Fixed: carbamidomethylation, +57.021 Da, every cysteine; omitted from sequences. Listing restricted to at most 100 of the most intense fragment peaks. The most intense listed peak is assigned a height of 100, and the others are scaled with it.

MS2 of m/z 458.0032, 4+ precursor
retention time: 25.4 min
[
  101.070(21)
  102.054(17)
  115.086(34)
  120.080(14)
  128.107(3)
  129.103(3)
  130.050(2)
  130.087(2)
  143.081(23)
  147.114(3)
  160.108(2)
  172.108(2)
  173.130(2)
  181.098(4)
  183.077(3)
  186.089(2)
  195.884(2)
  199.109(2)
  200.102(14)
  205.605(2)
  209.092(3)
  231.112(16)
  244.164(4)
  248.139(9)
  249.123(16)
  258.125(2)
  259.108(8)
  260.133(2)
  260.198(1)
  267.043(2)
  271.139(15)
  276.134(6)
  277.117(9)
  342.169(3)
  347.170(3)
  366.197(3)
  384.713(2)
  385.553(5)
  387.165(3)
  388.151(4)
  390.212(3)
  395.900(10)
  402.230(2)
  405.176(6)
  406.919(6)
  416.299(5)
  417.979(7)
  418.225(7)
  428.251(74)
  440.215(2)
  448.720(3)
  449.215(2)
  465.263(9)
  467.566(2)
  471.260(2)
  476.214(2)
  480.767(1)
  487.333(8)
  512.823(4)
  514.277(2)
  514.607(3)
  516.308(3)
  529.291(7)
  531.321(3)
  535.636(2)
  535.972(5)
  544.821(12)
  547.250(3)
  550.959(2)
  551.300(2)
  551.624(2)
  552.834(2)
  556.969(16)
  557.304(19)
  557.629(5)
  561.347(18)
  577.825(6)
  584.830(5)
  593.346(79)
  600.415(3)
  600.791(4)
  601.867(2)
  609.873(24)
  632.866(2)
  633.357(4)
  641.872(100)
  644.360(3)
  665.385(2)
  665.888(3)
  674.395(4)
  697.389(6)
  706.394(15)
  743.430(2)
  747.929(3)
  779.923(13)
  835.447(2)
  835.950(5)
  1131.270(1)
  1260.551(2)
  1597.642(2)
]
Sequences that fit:
#1 AAQFEPPGRQM(ox)IAIRK (99%)
PTMs: oxidation on M11
Precursor error: +3.2 ppm
Intensity explained: 73%
Stretches of unproven order: R9-M11, I14-R15
Explained peaks: 147.11 -> y1 +K, 416.30 -> y3 +IR, 487.33 -> y4 +A, 600.42 -> y5 +I, 516.31 -> y8²⁺ +RQM(ox), 544.82 -> y9²⁺ +G, 593.35 -> y10²⁺ +P, 395.90 -> y10³⁺, 641.87 -> y11²⁺ +P, 428.25 -> y11³⁺, 706.39 -> y12²⁺ +E, 471.26 -> y12³⁺, 779.92 -> y13²⁺ +F, 143.08 -> b2 +AA, 271.14 -> b3 +Q, 547.25 -> b5 +FE, 129.10 -> y1-H2O, 130.09 -> y1-NH3, 512.82 -> y9-CH4SO²⁺, 561.35 -> y10-CH4SO²⁺, 584.83 -> y10-NH3²⁺, 609.87 -> y11-CH4SO²⁺, 633.36 -> y11-NH3²⁺, 674.40 -> y12-CH4SO²⁺, 697.39 -> y12-H2O²⁺, 747.93 -> y13-CH4SO²⁺, 835.45 -> y14-NH3²⁺, 115.09 -> a2, 172.11 -> int. AQ-CO, 200.10 -> int. AQ, 248.14 -> int. QF-CO, 249.12 -> int. FE-CO, 259.11 -> int. FE-H2O, 276.13 -> int. QF, 277.12 -> int. FE, 347.17 -> int. AQF, 387.17 -> int. QFE-H2O, 405.18 -> int. QFE, 476.21 -> int. AQFE, 101.07 -> imm(Q), 102.05 -> imm(E), 120.08 -> imm(F)

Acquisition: Source organism: Homo sapiens. Enzyme used for proteolysis: trypsin. Fragmentation was carried out by HCD.